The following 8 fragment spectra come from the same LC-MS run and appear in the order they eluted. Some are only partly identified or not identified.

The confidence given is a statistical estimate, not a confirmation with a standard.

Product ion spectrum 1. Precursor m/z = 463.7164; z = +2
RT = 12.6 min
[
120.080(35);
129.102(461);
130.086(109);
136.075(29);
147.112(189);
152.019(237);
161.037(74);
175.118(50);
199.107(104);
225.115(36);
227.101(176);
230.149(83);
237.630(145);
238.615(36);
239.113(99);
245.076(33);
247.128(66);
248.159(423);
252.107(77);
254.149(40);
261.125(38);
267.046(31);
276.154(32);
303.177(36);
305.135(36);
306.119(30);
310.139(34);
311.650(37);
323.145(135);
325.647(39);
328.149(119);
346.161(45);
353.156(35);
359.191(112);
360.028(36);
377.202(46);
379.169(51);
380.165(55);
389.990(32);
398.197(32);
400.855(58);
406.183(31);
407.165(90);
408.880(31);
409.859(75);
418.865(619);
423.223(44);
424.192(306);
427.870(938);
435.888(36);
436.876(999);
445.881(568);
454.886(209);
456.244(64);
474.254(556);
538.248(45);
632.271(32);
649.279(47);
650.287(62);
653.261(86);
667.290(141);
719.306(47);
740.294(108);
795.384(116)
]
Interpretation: MKEDFEK [highly likely, 90%]
Precursor mass error: -3.5 ppm
Taxon: Mus musculus
Peptide ends: one end was not made by the enzyme
Fragment ions: Imm-F 120.080, y1-H2O 129.102, y1-NH3 130.086, y1 147.112, y2 276.154, y6++ 398.197, y3 423.223, y4 538.248, y5-H2O 649.279, y5 667.290, y6 795.384

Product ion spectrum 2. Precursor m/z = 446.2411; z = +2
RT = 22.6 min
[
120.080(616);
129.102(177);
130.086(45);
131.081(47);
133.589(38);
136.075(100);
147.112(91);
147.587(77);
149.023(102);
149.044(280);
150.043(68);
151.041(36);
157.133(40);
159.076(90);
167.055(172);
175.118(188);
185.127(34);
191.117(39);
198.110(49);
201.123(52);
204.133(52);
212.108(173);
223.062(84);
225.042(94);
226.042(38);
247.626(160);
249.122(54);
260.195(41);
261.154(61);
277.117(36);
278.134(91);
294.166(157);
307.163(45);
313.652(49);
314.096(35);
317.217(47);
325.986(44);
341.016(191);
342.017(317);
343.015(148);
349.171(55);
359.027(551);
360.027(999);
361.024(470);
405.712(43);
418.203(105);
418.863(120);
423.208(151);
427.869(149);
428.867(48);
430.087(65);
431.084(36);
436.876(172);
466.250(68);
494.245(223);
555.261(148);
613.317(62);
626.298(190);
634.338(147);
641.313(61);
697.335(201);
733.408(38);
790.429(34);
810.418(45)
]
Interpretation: TGVSTEIGK [highly likely, 90%]
Precursor mass error: -3.7 ppm
Taxon: Mus musculus
Peptide ends: one end was not made by the enzyme
Fragment ions: y1-H2O 129.102, y1-NH3 130.086, a2 131.081, y1 147.112, b2 159.076, y2 204.133, y3 317.217, y6 634.338, y7 733.408, y8 790.429

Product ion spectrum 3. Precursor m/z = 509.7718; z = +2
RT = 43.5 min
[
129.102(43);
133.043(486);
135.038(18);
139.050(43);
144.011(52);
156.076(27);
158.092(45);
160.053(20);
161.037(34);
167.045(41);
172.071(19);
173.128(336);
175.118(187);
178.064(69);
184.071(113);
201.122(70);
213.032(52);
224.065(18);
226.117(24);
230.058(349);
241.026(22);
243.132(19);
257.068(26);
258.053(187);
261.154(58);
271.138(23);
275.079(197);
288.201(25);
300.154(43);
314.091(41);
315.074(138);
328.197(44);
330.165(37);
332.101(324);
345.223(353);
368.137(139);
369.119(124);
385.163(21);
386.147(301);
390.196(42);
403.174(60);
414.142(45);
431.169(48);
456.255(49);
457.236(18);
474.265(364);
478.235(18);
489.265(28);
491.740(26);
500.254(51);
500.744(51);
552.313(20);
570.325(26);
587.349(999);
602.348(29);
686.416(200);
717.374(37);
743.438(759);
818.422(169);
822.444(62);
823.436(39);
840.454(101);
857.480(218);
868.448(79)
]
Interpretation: TVTDLVEGGK [highly likely, 90%]
Precursor mass error: -5.1 ppm
Taxon: Mus musculus
Peptide ends: one end was not made by the enzyme
Fragment ions: y1-H2O 129.102, a2 173.128, b2 201.122, y3 261.154, y4 390.196, y5 489.265, y6 602.348, y7 717.374, y8 818.422

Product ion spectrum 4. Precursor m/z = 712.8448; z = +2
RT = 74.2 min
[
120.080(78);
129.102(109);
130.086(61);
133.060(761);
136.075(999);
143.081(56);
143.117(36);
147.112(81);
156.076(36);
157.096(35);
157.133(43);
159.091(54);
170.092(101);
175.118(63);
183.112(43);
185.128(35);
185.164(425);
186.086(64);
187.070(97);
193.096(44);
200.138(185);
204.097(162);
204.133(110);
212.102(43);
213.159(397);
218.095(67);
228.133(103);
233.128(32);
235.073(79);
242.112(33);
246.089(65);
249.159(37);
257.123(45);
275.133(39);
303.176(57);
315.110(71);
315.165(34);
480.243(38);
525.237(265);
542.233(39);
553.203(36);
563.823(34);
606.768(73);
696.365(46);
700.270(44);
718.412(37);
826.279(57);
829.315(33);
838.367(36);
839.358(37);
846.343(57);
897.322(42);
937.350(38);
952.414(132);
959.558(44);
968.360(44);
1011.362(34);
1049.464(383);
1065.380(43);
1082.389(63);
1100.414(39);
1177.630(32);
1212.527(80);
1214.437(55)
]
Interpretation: VLYPND[-18.0106]NFFEGK [highly likely, 85%]
Precursor mass error: -1.5 ppm
Fragment ions: Imm-F 120.080, y1-H2O 129.102, y1-NH3 130.086, Imm-Y 136.075, y1 147.112, a2 185.164, int(EG) 187.070, y2 204.133, int(PN) 212.102, b2 213.159, y3-H2O 315.165, y4 480.243, y9++ 525.237, y10++ 606.768, y7 838.367, y8 952.414, y9 1049.464, y10 1212.527

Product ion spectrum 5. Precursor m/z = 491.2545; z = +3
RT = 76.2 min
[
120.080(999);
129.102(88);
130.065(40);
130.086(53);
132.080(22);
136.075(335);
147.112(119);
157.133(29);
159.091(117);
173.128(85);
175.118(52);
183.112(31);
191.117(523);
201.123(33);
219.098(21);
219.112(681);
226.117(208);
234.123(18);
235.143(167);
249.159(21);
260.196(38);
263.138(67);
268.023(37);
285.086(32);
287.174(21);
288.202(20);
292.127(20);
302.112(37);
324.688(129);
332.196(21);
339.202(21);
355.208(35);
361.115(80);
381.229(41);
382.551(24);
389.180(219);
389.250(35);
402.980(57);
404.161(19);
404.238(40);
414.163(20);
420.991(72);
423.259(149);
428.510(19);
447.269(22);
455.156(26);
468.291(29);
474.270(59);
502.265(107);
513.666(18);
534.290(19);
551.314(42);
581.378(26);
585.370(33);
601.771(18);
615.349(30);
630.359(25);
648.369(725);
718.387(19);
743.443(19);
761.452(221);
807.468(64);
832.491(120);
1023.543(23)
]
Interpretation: YVWDTPEILHAK [highly likely, 95%]
Precursor mass error: -6.1 ppm
Taxon: Mus musculus
Peptide ends: one end was not made by the enzyme
Fragment ions: y1-H2O 129.102, y1-NH3 130.086, Imm-Y 136.075, y1 147.112, Imm-W 159.091, y2-NH3 201.123, a2 235.143, b2 263.138, y3 355.208, y7++ 404.238, y4 468.291, y5 581.378, y7 807.468, y9 1023.543

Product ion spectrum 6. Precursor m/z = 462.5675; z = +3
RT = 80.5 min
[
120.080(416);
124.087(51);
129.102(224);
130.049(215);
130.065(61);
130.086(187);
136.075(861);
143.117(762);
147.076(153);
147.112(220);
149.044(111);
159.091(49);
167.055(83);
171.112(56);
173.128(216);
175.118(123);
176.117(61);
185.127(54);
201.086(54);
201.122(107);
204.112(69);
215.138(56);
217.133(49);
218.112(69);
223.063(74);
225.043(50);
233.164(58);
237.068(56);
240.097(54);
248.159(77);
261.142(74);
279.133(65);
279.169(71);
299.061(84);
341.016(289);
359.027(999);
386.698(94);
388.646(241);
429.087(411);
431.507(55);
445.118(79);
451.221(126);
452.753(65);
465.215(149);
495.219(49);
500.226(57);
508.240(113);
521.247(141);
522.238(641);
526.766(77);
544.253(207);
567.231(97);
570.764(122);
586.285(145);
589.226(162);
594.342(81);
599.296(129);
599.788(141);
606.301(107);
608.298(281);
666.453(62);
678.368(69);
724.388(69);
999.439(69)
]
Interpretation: unidentified

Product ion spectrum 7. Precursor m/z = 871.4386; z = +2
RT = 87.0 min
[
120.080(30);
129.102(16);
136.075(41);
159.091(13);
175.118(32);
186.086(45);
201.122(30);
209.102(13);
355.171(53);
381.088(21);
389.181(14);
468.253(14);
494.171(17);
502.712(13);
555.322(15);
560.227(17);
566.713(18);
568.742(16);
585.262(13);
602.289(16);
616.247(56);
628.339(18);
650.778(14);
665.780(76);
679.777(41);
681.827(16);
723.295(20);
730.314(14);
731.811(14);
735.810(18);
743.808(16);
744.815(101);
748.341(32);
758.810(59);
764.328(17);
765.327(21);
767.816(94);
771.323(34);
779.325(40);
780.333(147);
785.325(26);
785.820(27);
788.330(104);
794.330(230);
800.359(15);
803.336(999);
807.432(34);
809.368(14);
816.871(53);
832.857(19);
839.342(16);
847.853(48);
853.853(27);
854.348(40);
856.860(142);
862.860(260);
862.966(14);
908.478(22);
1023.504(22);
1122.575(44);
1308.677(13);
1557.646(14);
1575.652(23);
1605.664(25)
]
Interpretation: ANFTSVVDTPEIIHAQ [highly likely, 90%]
Precursor mass error: -3.2 ppm
Peptide ends: one end was not made by the enzyme
Fragment ions: Imm-F 120.080, b2 186.086, y3 355.171, y4 468.253, b6-H2O 602.289, y7 807.432, y8 908.478, y9 1023.504, y10 1122.575, y12 1308.677

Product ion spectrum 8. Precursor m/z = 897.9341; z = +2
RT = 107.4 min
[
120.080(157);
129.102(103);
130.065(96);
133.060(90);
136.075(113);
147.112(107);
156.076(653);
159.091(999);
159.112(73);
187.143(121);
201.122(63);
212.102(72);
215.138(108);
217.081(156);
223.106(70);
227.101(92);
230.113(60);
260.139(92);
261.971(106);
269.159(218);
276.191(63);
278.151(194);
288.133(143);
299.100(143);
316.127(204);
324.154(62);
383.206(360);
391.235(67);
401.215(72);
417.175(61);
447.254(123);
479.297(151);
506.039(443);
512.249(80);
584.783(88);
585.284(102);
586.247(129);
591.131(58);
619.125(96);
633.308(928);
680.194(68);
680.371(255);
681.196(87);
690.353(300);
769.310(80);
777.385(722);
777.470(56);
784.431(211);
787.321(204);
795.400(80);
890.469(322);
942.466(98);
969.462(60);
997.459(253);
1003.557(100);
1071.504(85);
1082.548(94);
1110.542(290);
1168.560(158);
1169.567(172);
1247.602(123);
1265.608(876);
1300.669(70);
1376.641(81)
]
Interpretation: LTWEPPEFDGGSPILH [almost certain, 99%]
Precursor mass error: -4.9 ppm
Taxon: Mus musculus
Peptide ends: one end was not made by the enzyme
Fragment ions: Imm-F 120.080, y1 156.076, Imm-W 159.091, a2 187.143, b2 215.138, int(EP) 227.101, int(TW-CO) 260.139, y2 269.159, int(TW) 288.133, int(WE) 316.127, int(EPP) 324.154, b3-H2O 383.206, b3 401.215, int(TWE) 417.175, y4 479.297, b4-H2O 512.249, y11++ 584.783, y11++ isotope 585.284, int(PPEFD) 586.247, y12++ 633.308, y7 680.371, y8-H2O 777.385, y8 795.400, y9 942.466, y10 1071.504, y11 1168.560, y11 isotope 1169.567, y12-H2O 1247.602, y12 1265.608, y13-H2O 1376.641

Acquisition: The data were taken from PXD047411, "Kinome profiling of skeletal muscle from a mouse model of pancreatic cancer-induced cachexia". This sample is of Mus musculus origin. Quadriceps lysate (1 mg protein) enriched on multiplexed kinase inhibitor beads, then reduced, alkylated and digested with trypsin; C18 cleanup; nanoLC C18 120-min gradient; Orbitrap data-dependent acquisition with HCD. Sample details: strain: C57BL/6J; material: quadriceps muscle; extract: multiplexed kinase inhibitor bead enrichment. Enzyme: trypsin. The peptide ions were fragmented by HCD; the mass spectrometer was Q Exactive HF.